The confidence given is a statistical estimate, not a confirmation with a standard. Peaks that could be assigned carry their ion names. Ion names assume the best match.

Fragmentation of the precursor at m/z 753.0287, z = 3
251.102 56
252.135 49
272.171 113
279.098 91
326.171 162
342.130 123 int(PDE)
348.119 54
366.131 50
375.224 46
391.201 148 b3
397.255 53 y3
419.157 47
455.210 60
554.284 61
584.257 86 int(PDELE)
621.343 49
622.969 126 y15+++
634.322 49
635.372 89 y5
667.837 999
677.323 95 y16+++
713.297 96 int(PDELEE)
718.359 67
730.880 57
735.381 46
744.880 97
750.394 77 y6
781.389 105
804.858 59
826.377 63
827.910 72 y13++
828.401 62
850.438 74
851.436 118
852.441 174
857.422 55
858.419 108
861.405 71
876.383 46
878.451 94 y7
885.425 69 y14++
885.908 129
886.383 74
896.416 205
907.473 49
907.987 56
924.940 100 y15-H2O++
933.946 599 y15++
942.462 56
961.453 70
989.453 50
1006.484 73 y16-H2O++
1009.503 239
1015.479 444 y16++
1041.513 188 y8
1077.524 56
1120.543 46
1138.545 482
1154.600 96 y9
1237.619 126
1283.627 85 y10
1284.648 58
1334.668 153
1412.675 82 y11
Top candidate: NIYPDELEELYQDHTHIK (firm)
PTMs: none; Calculated mass: 2256.0699 Da; Share of listed intensity explained: 36%
Likely interfering peptide: ATPVELDFMQVEK (2+, m/z 753.88): y3 375.224, y5 634.322, y6 781.389, y7 896.416, y8 1009.503, y9 1138.545, y10 1237.619, y11 1334.668

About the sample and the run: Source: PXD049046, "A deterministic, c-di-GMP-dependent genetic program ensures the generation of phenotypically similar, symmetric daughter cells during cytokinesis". The sample material stems from Myxococcus xanthus. Sample conditions: material: cells; treatment: biotin 100 µM and cephalexin 35 µg/ml; time: 4 h; medium: 1% CTT liquid medium; extract: streptavidin enrichment of biotinylated proteins, on-bead tryptic digest. Enzyme used for proteolysis: trypsin. Precursors were fragmented using HCD; instrument: Orbitrap Exploris 480.